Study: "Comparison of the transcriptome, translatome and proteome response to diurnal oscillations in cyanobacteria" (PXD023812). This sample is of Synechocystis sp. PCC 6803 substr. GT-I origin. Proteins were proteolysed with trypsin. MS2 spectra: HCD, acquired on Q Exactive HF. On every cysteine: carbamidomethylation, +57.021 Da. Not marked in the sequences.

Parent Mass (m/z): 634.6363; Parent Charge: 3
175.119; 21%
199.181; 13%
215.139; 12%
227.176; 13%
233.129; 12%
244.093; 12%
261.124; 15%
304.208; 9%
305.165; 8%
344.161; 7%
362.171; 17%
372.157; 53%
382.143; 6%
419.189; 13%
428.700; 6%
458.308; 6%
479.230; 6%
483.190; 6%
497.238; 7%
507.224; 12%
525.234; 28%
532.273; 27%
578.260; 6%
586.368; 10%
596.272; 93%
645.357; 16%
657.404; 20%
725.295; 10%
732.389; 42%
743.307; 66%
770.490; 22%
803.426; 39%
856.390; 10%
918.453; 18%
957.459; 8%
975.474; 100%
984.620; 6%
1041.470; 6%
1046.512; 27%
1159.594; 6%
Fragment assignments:
- 175.119: y1
- 199.181: int IL-CO
- 227.176: int IL
- 233.129: a2
- 244.093: int AGD
- 261.124: b2
- 344.161: b3-H2O
- 362.171: b3
- 382.143: int YAM(ox)
- 419.189: y3
- 483.190: int TYAM(ox)
- 497.238: a4
- 507.224: b4-H2O
- 525.234: b4
- 532.273: y4
- 578.260: b5-H2O
- 596.272: b5
- 645.357: y5
- 725.295: b6-H2O
- 732.389: y6
- 743.307: b6
- 803.426: y7
- 856.390: b7
- 918.453: y8
- 957.459: y9-H2O
- 975.474: y9
- 1046.512: y10
- 1159.594: y11
First choice: (+26)-YATYAM(ox)LAGDASILDER, probability 0.85
Modifications: an acetaldehyde adduct on the N-terminus and oxidation on M6
Error: -0.3 ppm
Bonds covered: 14 of 16
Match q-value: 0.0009
Protein match: Allophycocyanin beta chain (apcB, Q01952)
Protein positions: 91-107
Precursor neutral mass: 1900.887 Da